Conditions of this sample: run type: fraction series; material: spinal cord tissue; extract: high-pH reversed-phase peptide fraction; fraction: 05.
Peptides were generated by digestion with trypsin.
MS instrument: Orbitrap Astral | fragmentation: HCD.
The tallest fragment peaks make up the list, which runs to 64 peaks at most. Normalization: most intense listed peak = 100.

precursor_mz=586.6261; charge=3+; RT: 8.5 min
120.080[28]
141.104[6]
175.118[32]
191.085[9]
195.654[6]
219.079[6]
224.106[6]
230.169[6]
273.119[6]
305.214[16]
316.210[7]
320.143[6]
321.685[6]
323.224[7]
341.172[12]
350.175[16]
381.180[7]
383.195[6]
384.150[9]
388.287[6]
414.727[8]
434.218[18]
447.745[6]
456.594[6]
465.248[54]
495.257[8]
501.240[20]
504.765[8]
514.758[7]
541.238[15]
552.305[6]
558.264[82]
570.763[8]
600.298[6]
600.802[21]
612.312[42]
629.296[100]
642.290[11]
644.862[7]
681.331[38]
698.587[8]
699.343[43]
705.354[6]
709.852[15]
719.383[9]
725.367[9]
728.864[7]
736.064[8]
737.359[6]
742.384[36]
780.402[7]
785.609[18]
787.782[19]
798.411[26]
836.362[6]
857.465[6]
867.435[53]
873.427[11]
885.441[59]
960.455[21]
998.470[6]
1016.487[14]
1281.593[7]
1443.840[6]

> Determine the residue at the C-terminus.
That is arginine (R).

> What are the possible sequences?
{"(tmtpro)-C(cam)FSVSMLAGPNDR": "very high, 99%"}

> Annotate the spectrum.
120.08: imm. F, 175.12: y1+, 191.09: int. SM-CO, 219.08: int. SM, 273.12: y2-NH3+, 305.21: cleaved tag, 384.15: int. GPND, 465.25: b1+, 501.24: y4+, 541.24: y5-NH3+, 558.26: y5+, 612.31: b2+, 629.30: y6+, 681.33: b3-H2O+, 699.34: b3+, 725.37: y7-NH3+, 742.38: y7+, 780.40: b4-H2O+, 798.41: b4+, 867.44: b5-H2O+, 873.43: y8+, 885.44: b5+, 960.46: y9+, 998.47: b6-H2O+, 1016.49: b6+

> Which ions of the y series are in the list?
y1, y4, y5, y6, y7, y8 and y9.

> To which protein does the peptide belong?
Ubiquitin recognition factor in ER-associated degradation protein 1 (UFD1, Q92890), residues 25 to 37.

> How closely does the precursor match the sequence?
m/z calculated: 586.6260. Resulting error: +0.2 ppm.